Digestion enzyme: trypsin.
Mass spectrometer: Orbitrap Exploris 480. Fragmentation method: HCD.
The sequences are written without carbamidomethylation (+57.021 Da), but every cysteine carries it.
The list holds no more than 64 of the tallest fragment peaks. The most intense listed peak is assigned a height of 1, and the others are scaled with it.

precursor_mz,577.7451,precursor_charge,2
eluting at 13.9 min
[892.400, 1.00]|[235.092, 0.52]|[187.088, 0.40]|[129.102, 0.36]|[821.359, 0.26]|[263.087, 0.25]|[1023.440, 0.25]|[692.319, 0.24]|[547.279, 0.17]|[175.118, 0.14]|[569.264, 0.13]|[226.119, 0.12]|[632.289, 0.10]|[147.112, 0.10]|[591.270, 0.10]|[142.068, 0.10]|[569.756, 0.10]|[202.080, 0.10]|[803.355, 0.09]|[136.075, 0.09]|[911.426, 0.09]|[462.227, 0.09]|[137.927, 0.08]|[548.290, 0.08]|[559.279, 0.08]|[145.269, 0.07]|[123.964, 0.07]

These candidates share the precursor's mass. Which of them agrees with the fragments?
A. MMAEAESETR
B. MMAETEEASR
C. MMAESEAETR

MMAETEEASR, labeled B. Matched ions (b and y): 6 for A, 8 for B and 6 for C.

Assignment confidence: 0.99
What each peak is:
- 892.40: y8
- 235.09: a2
- 821.36: y7
- 263.09: b2
- 1023.44: y9
- 692.32: y6
- 175.12: y1
- 591.27: y5
- 803.36: y7-H2O
- 462.23: y4